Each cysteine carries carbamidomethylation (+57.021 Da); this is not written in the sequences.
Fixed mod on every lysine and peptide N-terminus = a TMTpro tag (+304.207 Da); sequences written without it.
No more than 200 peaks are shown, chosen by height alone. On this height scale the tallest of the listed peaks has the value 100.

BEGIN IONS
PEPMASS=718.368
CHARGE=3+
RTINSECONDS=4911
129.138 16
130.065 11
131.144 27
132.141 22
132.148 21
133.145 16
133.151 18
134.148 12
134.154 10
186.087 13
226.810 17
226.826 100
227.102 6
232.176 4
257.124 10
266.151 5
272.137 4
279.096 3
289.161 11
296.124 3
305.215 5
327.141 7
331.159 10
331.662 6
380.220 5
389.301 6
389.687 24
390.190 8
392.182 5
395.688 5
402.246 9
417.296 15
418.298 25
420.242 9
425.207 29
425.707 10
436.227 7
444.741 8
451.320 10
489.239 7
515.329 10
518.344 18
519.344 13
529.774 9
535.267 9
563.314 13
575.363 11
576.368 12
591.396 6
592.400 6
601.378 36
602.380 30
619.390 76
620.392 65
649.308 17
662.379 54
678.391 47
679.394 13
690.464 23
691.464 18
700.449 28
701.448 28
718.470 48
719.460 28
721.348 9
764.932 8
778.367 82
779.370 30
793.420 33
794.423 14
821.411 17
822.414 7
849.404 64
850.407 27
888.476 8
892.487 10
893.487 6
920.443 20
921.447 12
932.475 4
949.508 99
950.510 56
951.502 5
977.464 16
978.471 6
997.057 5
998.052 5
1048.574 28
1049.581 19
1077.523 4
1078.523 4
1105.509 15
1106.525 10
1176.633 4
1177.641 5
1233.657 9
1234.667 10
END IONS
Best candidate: DS(fo)WGAAGQVGVDYLINR (0.90)
PTMs: formylation on S2 | Theoretical neutral mass: 2152.0874 Da | Share of listed intensity explained: 48% | Backbone bonds with an ion: 15 of 16 | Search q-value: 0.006 | Residues the ladder does not order: N16-R17
Peak assignments: 129.14 [tag reporter], 131.14 [tag reporter], 132.14 [tag reporter], 132.15 [tag reporter], 133.15 [tag reporter], 133.15 [tag reporter], 134.15 [tag reporter], 134.15 [tag reporter], 186.09 [internal GQ], 257.12 [internal AGQ], 272.14 [y2-NH3], 279.10 [internal DY], 289.16 [y2], 305.22 [whole tag], 392.18 [internal DYL], 402.25 [y3], 420.24 [b1], 515.33 [y4], 535.27 [b2], 678.39 [y5], 679.39 [y5 iso1], 721.35 [b3], 778.37 [b4], 779.37 [b4 iso1], 793.42 [y6], 794.42 [y6 iso1], 821.41 [a5], 822.41 [a5 iso1], 849.40 [b5], 850.41 [b5 iso1], 892.49 [y7], 893.49 [y7 iso1], 920.44 [b6], 921.45 [b6 iso1], 932.48 [y8-NH3], 949.51 [y8], 950.51 [y8 iso1], 977.46 [b7], 978.47 [b7 iso1], 1048.57 [y9], 1049.58 [y9 iso1], 1176.63 [y10], 1177.64 [y10 iso1], 1233.66 [y11], 1234.67 [y11 iso1]

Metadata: Proteins were proteolysed with trypsin. The data come from Orbitrap Fusion Lumos.